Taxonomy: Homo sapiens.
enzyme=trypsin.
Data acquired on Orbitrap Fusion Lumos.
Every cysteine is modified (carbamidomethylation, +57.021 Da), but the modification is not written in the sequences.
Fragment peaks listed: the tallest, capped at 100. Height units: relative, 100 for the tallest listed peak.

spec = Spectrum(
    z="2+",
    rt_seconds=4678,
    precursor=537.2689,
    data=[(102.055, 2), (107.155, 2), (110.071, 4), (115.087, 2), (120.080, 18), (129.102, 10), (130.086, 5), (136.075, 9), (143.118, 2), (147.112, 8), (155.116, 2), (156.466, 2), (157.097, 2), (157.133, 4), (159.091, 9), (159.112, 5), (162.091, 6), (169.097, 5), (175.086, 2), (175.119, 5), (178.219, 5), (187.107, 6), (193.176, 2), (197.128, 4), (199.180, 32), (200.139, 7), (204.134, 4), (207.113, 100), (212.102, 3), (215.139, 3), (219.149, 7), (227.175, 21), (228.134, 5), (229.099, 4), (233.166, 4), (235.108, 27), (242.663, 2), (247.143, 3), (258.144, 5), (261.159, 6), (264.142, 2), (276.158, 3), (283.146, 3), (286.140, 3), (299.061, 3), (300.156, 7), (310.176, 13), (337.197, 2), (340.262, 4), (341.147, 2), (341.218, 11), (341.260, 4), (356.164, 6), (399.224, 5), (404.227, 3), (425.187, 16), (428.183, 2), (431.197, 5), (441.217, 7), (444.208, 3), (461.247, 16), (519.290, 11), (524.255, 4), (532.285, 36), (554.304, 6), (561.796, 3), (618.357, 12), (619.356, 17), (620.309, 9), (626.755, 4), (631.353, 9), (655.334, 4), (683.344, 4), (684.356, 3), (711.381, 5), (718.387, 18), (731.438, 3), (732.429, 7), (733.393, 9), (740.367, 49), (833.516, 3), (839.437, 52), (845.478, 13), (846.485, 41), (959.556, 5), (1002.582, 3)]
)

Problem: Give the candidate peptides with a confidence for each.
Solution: SFVGELMYK [99%]

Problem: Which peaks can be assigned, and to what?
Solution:
mz,ion
147.11,y1
310.18,y2
441.22,y3
554.30,y4
683.34,y5
740.37,y6
839.44,y7
235.11,b2
129.10,y1-H2O
130.09,y1-NH3
207.11,a2
286.14,int. VGE
300.16,int. GEL
399.22,int. VGEL
431.20,int. GELM
102.06,imm(E)
120.08,imm(F)
136.08,imm(Y)

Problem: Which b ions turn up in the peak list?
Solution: b2.

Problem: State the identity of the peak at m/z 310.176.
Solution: It is y2 at m/z 310.176: the last 2 residues (YK), charge 1+.

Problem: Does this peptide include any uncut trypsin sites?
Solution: No missed cleavages.